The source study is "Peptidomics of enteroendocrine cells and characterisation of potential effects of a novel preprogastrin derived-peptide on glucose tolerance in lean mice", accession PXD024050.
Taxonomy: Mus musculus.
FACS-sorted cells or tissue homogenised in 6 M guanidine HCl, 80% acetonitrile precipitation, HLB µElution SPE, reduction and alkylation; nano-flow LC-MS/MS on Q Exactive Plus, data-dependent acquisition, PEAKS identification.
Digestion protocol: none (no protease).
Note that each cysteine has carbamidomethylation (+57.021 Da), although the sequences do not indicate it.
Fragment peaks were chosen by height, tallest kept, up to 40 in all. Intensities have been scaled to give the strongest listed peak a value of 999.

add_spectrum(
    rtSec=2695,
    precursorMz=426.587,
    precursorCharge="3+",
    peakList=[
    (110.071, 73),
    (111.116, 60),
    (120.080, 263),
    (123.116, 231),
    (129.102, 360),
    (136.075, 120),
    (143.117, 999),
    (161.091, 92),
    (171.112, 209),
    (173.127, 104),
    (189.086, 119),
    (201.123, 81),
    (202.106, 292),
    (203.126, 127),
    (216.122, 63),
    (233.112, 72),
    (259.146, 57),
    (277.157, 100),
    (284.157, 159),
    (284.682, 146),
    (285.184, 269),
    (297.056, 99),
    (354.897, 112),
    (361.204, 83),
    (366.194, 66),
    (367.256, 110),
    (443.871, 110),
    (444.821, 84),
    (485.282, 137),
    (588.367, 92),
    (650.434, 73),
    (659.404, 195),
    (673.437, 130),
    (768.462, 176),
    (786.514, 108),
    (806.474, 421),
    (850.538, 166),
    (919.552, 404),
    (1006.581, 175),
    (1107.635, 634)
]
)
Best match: AVTSLFAKVKVD
How sure: very high
Theoretical neutral mass: 1276.7391 Da | Matched intensity: 53% | Bond coverage: 8 of 11 | Protein match: Hemoglobin fetal subunit beta (P02081) | Residues: 9-20 | Species: Bos taurus | Precursor neutral mass: 1276.739 Da
Ions assigned:
y2	233.11
y3	361.20
y5	588.37
y6	659.40
y7	806.47
y8	919.55
y9	1006.58
y10	1107.64
b2	171.11
a2	143.12
internal TS-CO	161.09
internal VT-CO	173.13
internal TS	189.09
internal VT	201.12
imm. F	120.08